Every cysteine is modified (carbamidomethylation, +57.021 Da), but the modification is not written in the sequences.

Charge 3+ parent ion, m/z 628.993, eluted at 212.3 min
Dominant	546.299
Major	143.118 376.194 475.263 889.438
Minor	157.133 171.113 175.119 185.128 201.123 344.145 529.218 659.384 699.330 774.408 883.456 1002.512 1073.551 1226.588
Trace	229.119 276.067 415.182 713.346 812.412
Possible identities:
1. GLN[Deamidated]GADAVLALDDIAVSNR, 0.90
Elemental formula: C79H133N23O30
Theoretical neutral mass: 1883.9589 Da
Intensity explained: 97%
Bonds covered: 11 of 18
Protein's organism: Pseudomonas putida
Precursor neutral mass: 1883.957 Da
Peak annotations: 143.118 a2 | 157.133 internal-LA-CO | 171.113 b2 | 175.119 y1 | 185.128 internal-LA | 201.123 internal-LN[Deamidated]-CO | 229.119 internal-LN[Deamidated] | 344.145 internal-LDD | 376.194 y3 | 415.182 internal-ALDD | 475.263 y4 | 546.299 y5 | 659.384 y6 | 699.330 b8 | 774.408 y7 | 812.412 b9 | 883.456 b10 | 889.438 y8 | 1002.512 y9 | 1073.551 y10 | 1226.588 b13

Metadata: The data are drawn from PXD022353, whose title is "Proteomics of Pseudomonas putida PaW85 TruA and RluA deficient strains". Species sampled: Pseudomonas putida KT2440. Conditions of this sample: strain: PaW85 (KT2440 isogenic); material: whole cells; genotype: truA deletion; medium: M9 glucose + casamino acids; time: mid-log phase. Digestion protease: trypsin. MS used: LTQ Orbitrap XL.